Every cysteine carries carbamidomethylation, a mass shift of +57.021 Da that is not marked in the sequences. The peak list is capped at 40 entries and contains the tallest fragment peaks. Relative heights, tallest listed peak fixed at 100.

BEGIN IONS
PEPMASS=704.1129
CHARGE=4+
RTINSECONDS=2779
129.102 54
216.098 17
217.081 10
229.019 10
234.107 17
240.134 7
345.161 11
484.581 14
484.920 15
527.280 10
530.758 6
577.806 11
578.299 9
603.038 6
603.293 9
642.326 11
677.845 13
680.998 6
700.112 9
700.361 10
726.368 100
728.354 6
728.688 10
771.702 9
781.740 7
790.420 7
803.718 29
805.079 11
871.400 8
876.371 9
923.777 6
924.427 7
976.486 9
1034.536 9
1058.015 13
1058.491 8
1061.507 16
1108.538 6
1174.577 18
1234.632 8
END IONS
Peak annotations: 345.161 = internal LCA | 484.581 = y15+++ | 484.920 = y15+++ M+1 | 527.280 = y16+++ | 577.806 = y12++ | 642.326 = y13++ | 677.845 = y14++ | 726.368 = y15++ | 790.420 = y16++ | 976.486 = y20++ | 1034.536 = b9 | 1058.015 = y21++
Proposed sequence: KLCALLYGDAEKPAESGGSQPPRAAAR
Match probability: 0.90
Mods: only the fixed ones; Elemental formula: C120H197N37O39S; Bonds covered: 8 of 26; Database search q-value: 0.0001; Species: Homo sapiens; Observed mass: 2812.422 Da; Order not fixed by the main ion series: K1-L6, G8-D9, A10-E11, S16-R27

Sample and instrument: The origin of the sample is Homo sapiens. Experimental condition: material: frontal cortex; clinical group: Alzheimer's disease. Enzyme used for proteolysis: Lys-N. Note that the data were acquired on Orbitrap Eclipse with HCD fragmentation.